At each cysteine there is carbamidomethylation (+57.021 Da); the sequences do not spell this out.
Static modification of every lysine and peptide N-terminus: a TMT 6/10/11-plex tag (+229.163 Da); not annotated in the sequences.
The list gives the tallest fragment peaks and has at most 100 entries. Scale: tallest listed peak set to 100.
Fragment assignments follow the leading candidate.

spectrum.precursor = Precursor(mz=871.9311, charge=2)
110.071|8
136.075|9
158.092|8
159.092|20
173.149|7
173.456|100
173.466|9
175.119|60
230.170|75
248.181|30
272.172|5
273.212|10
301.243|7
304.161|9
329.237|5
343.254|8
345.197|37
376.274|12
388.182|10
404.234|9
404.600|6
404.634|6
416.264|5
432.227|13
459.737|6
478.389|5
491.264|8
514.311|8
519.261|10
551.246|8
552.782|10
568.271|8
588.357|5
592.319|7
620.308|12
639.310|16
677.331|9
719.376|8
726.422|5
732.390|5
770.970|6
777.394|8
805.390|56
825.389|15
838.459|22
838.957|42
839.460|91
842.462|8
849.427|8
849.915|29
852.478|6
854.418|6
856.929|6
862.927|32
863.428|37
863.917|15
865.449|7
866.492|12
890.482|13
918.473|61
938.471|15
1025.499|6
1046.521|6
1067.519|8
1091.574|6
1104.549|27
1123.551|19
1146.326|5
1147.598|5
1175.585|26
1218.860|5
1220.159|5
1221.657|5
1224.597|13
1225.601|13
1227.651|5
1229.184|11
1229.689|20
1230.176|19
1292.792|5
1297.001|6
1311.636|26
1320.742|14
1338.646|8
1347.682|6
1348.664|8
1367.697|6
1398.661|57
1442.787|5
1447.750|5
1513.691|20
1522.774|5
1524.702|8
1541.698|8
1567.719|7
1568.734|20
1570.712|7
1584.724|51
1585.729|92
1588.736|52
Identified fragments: [(175.119, "y_1"), (304.161, "y_2"), (568.271, "y_4"), (639.310, "y_5"), (825.389, "y_6"), (938.471, "y_7"), (1123.551, "y_9"), (1224.597, "y_10"), (1311.636, "y_11"), (1398.661, "y_12"), (345.197, "b_1"), (432.227, "b_2"), (519.261, "b_3"), (620.308, "b_4"), (677.331, "b_5"), (805.390, "b_6"), (918.473, "b_7"), (1104.549, "b_8"), (1175.585, "b_9"), (1338.646, "b_10"), (1568.734, "b_12"), (158.092, "y_1-NH3"), (388.182, "y_3-NH3"), (551.246, "y_4-NH3"), (404.234, "a_2"), (491.264, "a_3"), (777.394, "a_6"), (890.482, "a_7"), (1147.598, "a_9"), (862.927, "parent-H2O^2"), (136.075, "immonium Y"), (159.092, "immonium W"), (230.170, "whole tag"), (863.428, "parent-H2O^2+i"), (1225.601, "y_10+i")]
Proposed sequence: DSSTGQLWAYTER
Match probability: 99%
Other contenders: none in contention
Calculated mass: 1741.8474 Da; Precursor error: +0.1 ppm; Cleavages seen: 12 of 12; From protein: Vacuolar protein sorting-associated protein 18 homolog (VPS18, Q9P253); Protein positions: 372-384; Taxon: Homo sapiens

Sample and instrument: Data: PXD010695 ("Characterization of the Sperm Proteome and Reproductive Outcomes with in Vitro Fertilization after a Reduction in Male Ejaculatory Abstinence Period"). Organism: Homo sapiens. Sample conditions: material: sperm from semen; clinical group: normal. The digesting enzyme was trypsin. Fragmentation: HCD; instrument: Orbitrap Fusion.